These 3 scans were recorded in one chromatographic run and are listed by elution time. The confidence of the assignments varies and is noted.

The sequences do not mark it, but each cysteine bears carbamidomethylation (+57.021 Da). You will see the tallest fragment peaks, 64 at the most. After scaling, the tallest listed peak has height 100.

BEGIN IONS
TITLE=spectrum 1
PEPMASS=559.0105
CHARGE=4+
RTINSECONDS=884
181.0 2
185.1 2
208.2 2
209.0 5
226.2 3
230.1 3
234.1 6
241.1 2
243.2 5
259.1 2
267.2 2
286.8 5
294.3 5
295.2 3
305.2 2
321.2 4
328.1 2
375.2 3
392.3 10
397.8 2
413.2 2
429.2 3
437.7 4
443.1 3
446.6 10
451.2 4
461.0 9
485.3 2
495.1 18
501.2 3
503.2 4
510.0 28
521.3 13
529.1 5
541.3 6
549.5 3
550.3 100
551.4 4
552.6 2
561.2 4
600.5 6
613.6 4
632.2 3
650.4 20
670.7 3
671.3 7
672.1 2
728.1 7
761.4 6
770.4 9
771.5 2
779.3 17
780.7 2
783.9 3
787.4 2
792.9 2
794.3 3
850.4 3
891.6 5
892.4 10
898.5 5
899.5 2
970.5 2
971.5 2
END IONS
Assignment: ADRDAAAVKPTEN(deam)NEEESASK
Posterior probability: 45%
Runners-up: ADRDAAAVKPTENN(deam)EEESASK - 40%
Interpreted peaks under the best match:
234.1: y2
305.2: y3
375.2: y4-NH3
392.3: y4
521.3: y5
650.4: y6
671.3: b7
672.1: b7 iso1
761.4: y7-H2O
770.4: b8
771.5: b8 iso1
779.3: y7
898.5: b9
899.5: b9 iso1

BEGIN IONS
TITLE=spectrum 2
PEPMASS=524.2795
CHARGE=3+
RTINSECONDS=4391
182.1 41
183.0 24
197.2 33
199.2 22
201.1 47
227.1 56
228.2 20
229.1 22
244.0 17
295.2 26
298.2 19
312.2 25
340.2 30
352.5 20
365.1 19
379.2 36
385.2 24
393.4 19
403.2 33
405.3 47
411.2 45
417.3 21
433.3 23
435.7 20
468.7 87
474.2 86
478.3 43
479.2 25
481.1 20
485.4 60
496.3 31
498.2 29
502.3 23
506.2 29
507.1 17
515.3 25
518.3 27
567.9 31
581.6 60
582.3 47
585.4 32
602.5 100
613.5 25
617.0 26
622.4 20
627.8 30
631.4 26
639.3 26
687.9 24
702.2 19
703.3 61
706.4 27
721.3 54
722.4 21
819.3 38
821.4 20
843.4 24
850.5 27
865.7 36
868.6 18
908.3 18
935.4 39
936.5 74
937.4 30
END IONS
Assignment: VPPAIN(deam)QFTQALDR
Posterior probability: 80%
Runners-up: VPPAINQ(deam)FTQALDR - 20%
Interpreted peaks under the best match:
197.2: b2
365.1: b4
385.2: y3-H2O
403.2: y3
474.2: y4
478.3: b5
485.4: b9 2+
518.3: precursor-H2O 3+
602.5: y5
639.3: y11 2+
687.9: y12 2+
703.3: y6
721.3: b7
722.4: b7 iso1
850.5: y7

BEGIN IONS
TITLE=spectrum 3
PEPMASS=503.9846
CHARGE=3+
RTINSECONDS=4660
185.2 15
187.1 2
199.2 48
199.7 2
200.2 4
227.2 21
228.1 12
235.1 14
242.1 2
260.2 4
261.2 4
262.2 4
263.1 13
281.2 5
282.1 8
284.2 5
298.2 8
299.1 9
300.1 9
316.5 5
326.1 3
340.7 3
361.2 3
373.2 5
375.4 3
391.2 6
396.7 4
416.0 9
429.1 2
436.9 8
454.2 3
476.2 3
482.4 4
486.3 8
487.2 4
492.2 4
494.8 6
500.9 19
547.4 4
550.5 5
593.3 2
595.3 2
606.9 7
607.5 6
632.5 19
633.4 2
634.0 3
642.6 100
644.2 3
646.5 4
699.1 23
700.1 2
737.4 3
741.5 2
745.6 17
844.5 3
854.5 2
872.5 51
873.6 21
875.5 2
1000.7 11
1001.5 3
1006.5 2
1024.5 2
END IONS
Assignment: LLALVKPEVWTLK
Posterior probability: 99%
Interpreted peaks:
199.2: a2
227.2: b2
260.2: y2
298.2: b3
361.2: y3
436.9: y7 2+
500.9: y8 2+
547.4: y4
550.5: y9 2+
606.9: y10 2+
642.6: y11 2+
646.5: y5
699.1: y12 2+
872.5: y7
873.6: y7 iso1
1000.7: y8
1001.5: y8 iso1

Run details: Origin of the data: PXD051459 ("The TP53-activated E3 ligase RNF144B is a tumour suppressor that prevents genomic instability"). The sample is from Mus musculus. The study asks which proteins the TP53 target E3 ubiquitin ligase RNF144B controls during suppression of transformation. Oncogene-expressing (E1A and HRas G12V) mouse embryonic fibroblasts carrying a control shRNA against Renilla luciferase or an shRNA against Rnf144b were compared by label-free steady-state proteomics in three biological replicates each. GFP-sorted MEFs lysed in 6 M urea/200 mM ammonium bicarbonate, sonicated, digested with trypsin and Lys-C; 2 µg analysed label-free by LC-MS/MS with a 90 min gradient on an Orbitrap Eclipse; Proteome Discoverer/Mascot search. The sample: material: oncogene-expressing (E1A, HRas G12V) mouse embryonic fibroblasts; genotype: control shRNA (Renilla); medium: DMEM with 10% FBS. Proteolysis: trypsin. Note that the data were acquired on Orbitrap Eclipse with HCD fragmentation. Expect fragment mass errors of up to 0.5 m/z.